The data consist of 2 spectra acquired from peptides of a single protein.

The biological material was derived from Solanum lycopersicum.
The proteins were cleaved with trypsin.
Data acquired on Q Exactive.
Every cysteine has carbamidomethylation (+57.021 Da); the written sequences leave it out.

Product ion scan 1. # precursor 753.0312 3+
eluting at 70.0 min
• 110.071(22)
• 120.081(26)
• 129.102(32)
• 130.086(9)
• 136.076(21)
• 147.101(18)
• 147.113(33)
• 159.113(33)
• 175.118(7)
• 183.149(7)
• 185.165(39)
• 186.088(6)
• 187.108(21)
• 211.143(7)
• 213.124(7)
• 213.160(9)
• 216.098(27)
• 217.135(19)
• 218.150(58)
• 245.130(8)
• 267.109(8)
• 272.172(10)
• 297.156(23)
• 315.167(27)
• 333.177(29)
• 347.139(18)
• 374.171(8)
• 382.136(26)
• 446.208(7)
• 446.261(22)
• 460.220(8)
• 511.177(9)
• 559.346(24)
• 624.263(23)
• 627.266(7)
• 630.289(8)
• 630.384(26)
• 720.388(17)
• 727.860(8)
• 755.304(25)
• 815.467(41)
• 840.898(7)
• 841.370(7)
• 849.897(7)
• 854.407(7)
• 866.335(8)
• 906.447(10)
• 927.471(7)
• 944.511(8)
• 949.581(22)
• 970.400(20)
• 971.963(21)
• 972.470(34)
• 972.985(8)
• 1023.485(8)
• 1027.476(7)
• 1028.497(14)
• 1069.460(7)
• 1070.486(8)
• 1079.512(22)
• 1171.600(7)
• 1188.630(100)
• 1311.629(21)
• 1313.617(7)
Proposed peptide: VSQMIEDHEPFEGQALLDAK
Certainty: firm, 99%
Marked peaks:
147.113  y1
218.150  y2
333.177  y3
446.261  y4
559.346  y5
630.384  y6
815.467  y8
944.511  y9
1188.630  y11
849.897  y15++
906.447  y16++
971.963  y17++
1079.512  y19++
187.108  b2
315.167  b3
446.208  b4
1069.460  b9
129.102  y1-H2O
130.086  y1-NH3
927.471  y9-NH3
1171.600  y11-NH3
840.898  y15-H2O++
1027.476  y18-NH3++
297.156  b3-H2O
841.370  b15-NH3++
159.113  a2
186.088  internal GQ
216.098  internal SQ
217.135  internal MI-CO
245.130  internal MI
267.109  internal HE
347.139  internal SQM
374.171  internal EPF
382.136  internal EDH
460.220  internal SQMI
511.177  internal EDHE
630.289  internal PFEGQA
110.071  imm(H)
120.081  imm(F)
972.470  y17++ iso1

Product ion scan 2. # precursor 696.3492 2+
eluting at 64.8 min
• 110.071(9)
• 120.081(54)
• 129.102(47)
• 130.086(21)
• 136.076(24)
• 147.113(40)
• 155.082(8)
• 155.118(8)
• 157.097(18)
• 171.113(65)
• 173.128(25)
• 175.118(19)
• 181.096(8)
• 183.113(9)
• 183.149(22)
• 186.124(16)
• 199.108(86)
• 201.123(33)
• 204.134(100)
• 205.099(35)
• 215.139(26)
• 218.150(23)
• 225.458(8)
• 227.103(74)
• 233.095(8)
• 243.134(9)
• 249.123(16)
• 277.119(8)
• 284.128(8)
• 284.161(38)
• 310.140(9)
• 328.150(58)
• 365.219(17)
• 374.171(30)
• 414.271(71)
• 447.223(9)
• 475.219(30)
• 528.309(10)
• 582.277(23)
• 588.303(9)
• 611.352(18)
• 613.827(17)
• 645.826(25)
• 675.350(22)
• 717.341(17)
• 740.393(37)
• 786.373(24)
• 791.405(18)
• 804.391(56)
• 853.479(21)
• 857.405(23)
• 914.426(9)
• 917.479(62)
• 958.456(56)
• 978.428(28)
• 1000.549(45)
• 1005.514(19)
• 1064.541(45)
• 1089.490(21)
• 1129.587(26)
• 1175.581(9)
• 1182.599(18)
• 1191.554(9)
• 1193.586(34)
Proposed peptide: TPEFLEM[Oxidation]NPIGK
Certainty: firm, 99%
Marked peaks:
147.113  y1
204.134  y2
414.271  y4
528.309  y5
675.350  y6
804.391  y7
917.479  y8
1064.541  y9
1193.586  y10
645.826  y11++
199.108  b2
328.150  b3
475.219  b4
588.303  b5
717.341  b6
978.428  b8
129.102  y1-H2O
130.086  y1-NH3
186.124  y2-H2O
611.352  y6-CH4SO
740.393  y7-CH4SO
786.373  y7-H2O
853.479  y8-CH4SO
1000.549  y9-CH4SO
1129.587  y10-CH4SO
1175.581  y10-H2O
613.827  y11-CH4SO++
181.096  b2-H2O
310.140  b3-H2O
914.426  b8-CH4SO
171.113  a2
447.223  a4
215.139  internal LE-CO
227.103  internal PE
243.134  internal LE
249.123  internal EF-CO
277.119  internal EF
374.171  internal PEF
120.081  imm(F)
Likely interfering peptide: LSTMTAEEYFAK (2+, m/z 695.83): b2 201.123, y2 218.150, y3 365.219, y7 857.405, y8 958.456, y9 1089.490

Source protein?
Uncharacterized protein (LOC101248107, A0A3Q7GQM4).

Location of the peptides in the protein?
TPEFLEMNPIGK (42-53), VSQMIEDHEPFEGQALLDAK (391-410).

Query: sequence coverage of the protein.
Sequence coverage: 32/413 residues, 8%.